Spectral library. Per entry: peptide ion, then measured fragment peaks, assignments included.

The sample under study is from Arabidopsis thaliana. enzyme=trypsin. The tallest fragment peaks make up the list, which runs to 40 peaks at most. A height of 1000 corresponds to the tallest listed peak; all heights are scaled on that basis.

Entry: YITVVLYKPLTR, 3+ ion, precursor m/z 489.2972
```text
147.107,86
171.101,56
173.128,465 "internal TV-CO"
175.118,57 "y(1)"
185.165,54 "internal VL-CO"
199.145,37 "internal VV"
201.123,519 "internal TV"
213.160,99 "internal VL"
215.140,44 "internal IT"
243.654,35 "y(4)++"
249.159,1000 "a(2)"
277.154,138 "b(2)"
292.164,89 "internal YK"
296.197,73
300.191,396 "internal TVV"
307.702,43 "y(5)++"
360.196,36
369.187,66
378.201,43 "b(3)"
385.280,37
389.232,71 "y(6)++"
395.262,44
413.273,86 "internal ITVV"
445.775,188 "y(7)++"
469.275,52 "y(4)-NH3"
471.322,38
486.302,847 "y(4)"
495.310,534 "y(8)++"
544.846,77 "y(9)++"
545.344,109
595.368,826 "y(10)++"
614.398,382 "y(5)"
643.407,37
651.913,128 "y(11)++"
777.460,904 "y(6)"
850.612,35
890.546,734 "y(7)"
947.875,37
962.645,42
989.612,647 "y(8)"
```
How sure: very high

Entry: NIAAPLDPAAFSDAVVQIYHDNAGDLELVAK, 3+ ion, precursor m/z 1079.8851
```text
183.131,39
200.138,201 "a(2)"
211.121,30
228.133,267 "b(2)"
240.131,28 "internal AAP"
299.169,309 "b(3)"
326.169,138 "internal PLD"
370.206,98 "b(4)"
397.204,39 "internal APLD"
430.300,26 "y(4)"
565.296,28 "internal PLDPAA"
672.424,32 "y(6)"
712.358,26
759.359,25
848.755,33
914.414,25
956.809,258
985.458,25
1029.553,34 "y(10)"
1084.526,30
1114.027,30
1144.568,34 "y(11)"
1152.570,91 "y(21)++"
1188.092,65 "y(22)++"
1263.128,56 "y(24)-H2O++"
1272.132,723 "y(24)++"
1276.615,32
1281.631,63 "y(12)"
1329.646,197 "y(25)++"
1386.193,55 "y(26)++"
1434.716,1000 "y(27)++"
1444.700,87 "y(13)"
1470.231,140 "y(28)++"
1505.750,149 "y(29)++"
1557.783,47 "y(14)"
1668.812,24 "y(15)-NH3"
1685.836,61 "y(15)"
1784.902,79 "y(16)"
1954.991,40 "y(18)"
2157.054,40 "y(20)"
```
How sure: very high

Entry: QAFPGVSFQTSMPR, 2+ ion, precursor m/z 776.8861
```text
154.097,25
155.082,92 "internal PG"
159.089,13
172.108,74 "a(2)"
175.119,22 "y(1)"
182.092,87 "b(2)-H2O"
183.075,24 "b(2)-NH3"
187.144,17
200.103,136 "b(2)"
226.155,35
254.149,38 "internal PGV"
255.144,14 "y(2)-NH3"
272.173,52 "y(2)"
284.140,29
302.150,17 "internal FPG"
323.173,15
329.161,59 "b(3)-H2O"
330.143,90 "b(3)-NH3"
341.184,28 "internal PGVS"
347.171,238 "b(3)"
373.226,18
403.212,15 "y(3)"
484.220,17 "b(5)-NH3"
490.244,31 "y(4)"
591.294,57 "y(5)"
594.793,29 "y(11)-H2O++"
603.800,310 "y(11)++"
677.335,138 "y(12)++"
719.352,63 "y(6)"
767.878,182 "parent-H2O++"
832.436,13
866.421,78 "y(7)"
935.433,28 "y(8)-H2O"
953.451,316 "y(8)"
1052.521,57 "y(9)"
1109.544,151 "y(10)"
1189.572,24 "y(11)-NH3"
1206.595,1000 "y(11)"
1313.704,15
1353.663,140 "y(12)"
```
How sure: very high